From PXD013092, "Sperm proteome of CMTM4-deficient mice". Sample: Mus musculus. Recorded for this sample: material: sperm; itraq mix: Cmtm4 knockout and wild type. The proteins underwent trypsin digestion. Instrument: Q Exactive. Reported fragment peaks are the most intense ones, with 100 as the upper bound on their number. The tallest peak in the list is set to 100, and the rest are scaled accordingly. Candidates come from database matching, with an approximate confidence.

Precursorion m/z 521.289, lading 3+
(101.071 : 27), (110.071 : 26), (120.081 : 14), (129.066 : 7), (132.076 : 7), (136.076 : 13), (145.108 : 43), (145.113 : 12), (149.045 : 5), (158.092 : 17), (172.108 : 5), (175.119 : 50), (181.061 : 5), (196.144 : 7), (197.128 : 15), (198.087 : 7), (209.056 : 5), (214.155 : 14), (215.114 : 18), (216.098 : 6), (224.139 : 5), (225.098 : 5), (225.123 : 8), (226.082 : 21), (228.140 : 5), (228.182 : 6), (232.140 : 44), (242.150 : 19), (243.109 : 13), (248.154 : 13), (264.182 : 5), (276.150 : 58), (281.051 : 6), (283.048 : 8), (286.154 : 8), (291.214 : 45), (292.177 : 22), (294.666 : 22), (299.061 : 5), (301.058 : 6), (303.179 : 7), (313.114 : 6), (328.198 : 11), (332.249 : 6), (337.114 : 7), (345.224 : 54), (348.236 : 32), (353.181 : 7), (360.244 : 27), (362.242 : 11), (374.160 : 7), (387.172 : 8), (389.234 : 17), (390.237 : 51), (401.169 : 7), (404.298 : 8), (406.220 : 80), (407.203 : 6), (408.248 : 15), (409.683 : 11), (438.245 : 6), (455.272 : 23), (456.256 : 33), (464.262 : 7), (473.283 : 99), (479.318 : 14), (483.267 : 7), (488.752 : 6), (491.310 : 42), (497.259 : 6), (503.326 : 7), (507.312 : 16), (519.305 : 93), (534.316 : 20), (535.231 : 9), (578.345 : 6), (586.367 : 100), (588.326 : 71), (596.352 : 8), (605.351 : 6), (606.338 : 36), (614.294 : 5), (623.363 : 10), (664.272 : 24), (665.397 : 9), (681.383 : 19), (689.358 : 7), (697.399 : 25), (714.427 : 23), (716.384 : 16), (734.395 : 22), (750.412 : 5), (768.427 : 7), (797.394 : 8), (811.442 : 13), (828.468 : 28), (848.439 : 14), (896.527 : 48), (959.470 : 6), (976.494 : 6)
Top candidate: [+144.1021]-FNLSQNQLQIGR
Estimated confidence: secure, 99%
Modifications: an iTRAQ 4-plex tag on the N-terminus
Theoretical neutral mass: 1560.8494 Da
Matched intensity: 57%
Backbone bonds with an ion: 11 of 11
Protein match: Actin-like 11 (Actl11, Q9D5V1)
Organism: Mus musculus
Neutral mass: 1560.845 Da
Order taken from the database: none
Fragment annotation:
- 101.071: Q immonium
- 120.081: F immonium
- 145.108: tag ion
- 158.092: y1-NH3
- 175.119: y1
- 198.087: internal SQ-H2O
- 214.155: internal QL-CO
- 215.114: y2-NH3
- 216.098: internal SQ
- 232.140: y2
- 242.150: internal QL
- 243.109: internal QN
- 264.182: a1
- 292.177: b1
- 328.198: y3-NH3
- 345.224: y3
- 406.220: b2
- 455.272: y4-H2O
- 456.256: y4-NH3
- 473.283: y4
- 491.310: a3
- 519.305: b3
- 578.345: a4
- 586.367: y5
- 588.326: b4-H2O
- 606.338: b4
- 697.399: y6-NH3
- 714.427: y6
- 716.384: b5-H2O
- 734.395: b5
- 811.442: y7-NH3
- 828.468: y7
- 848.439: b6
- 959.470: b7-NH3
- 976.494: b7